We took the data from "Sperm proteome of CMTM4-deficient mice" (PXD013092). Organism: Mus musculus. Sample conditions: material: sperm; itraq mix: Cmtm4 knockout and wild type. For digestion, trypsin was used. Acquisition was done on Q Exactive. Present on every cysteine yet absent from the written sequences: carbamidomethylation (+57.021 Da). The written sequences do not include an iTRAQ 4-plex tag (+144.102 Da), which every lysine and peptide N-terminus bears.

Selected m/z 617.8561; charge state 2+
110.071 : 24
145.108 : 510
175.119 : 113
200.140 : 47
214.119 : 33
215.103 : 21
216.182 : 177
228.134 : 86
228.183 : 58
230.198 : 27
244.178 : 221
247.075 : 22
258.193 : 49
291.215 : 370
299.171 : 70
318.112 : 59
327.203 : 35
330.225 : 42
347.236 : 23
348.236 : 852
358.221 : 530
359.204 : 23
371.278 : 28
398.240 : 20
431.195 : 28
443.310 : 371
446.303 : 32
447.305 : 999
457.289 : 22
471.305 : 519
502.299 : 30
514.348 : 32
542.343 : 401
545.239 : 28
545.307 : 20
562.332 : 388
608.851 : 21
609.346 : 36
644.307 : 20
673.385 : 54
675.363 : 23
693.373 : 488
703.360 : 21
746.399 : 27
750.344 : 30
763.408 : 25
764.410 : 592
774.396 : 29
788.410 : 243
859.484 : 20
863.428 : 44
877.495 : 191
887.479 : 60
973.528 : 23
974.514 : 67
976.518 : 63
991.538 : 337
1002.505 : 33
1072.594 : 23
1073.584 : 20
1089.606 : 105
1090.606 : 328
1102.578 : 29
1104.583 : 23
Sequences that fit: {"VNLAMDVGK": "99%"}
Calculated mass: 1233.6995 Da | Precursor mass error: -1.5 ppm | Intensity explained: 86% | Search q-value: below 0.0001 | Measured neutral mass: 1233.698 Da
Annotated peaks:
145.108  whole tag
200.140  internal NL-CO
215.103  internal DV
216.182  a1
228.134  internal NL
244.178  b1
247.075  internal MD
291.215  y1
299.171  internal NLA
318.112  internal AMD
330.225  a2
348.236  y2
358.221  b2
431.195  internal LAMD
443.310  a3
447.305  y3
471.305  b3
514.348  a4
542.343  b4
545.307  y4-NH3
562.332  y4
608.851  precursor-H2O^2
609.346  precursor-NH3^2
673.385  b5
675.363  y5-H2O
693.373  y5
746.399  y6-H2O
764.410  y6
788.410  b6
859.484  y7-H2O
877.495  y7
887.479  b7
973.528  y8-H2O
974.514  y8-NH3
991.538  y8